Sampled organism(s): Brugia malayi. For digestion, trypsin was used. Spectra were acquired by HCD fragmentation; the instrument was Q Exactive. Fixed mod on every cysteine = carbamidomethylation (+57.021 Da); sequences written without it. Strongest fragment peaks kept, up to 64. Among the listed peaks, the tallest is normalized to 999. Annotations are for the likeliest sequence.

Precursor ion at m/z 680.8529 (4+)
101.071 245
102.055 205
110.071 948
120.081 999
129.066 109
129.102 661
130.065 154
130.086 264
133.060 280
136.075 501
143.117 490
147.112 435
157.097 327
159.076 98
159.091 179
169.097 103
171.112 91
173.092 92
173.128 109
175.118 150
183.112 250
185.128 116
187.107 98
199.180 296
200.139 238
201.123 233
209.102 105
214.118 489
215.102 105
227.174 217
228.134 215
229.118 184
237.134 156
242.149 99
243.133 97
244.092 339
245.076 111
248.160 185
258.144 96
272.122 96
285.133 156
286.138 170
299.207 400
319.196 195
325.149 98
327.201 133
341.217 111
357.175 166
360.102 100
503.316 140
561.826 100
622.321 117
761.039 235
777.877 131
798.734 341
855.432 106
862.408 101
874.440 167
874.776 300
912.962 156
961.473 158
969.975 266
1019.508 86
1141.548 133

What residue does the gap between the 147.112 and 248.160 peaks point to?
Here the gap is 101.048, a match for threonine (T) with its residue mass of 101.048.

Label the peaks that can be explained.
- y1, 147.112
- y2, 248.160
- y3, 319.196
- y5, 503.316
- y8, 862.408
- y9, 961.473
- y14^2, 777.877
- y18^2, 969.975
- y19^2, 1019.508
- y21^3, 761.039
- y22^3, 798.734
- y24^3, 855.432
- y25^3, 874.440
- b2, 157.097
- b3, 214.118
- b4, 327.201
- y1-17, 130.086
- a2, 129.102
- a4, 299.207
- int GI-28, 143.117
- int GI, 171.112
- int AT, 173.092
- int AI, 185.128
- int VD-28, 187.107
- int II-28, 199.180
- int QV-28, 200.139
- int ID-28, 201.123
- int HA, 209.102
- int VD, 215.102
- int II, 227.174
- int QV, 228.134
- int ID, 229.118
- int VH, 237.134
- int DQ, 244.092
- int DE, 245.076
- int VDG, 272.122
- int HF, 285.133
- int DGI, 286.138
- int GGII, 341.217
- int IDQ, 357.175
- int DED, 360.102
- imm(Q), 101.071
- imm(E), 102.055
- imm(H), 110.071
- imm(F), 120.081
- y25^3 isotope, 874.776

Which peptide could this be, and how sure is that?
1) VGGIIDQVDGIVHFTHAVDEDAIATK | high, 99%

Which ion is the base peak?
m/z 120.081 = imm(F); the immonium ion of phenylalanine.

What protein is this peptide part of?
COP9 signalosome complex subunit 4 (Bma-csn-4, A0A1P6C9C2), residues 408 to 433.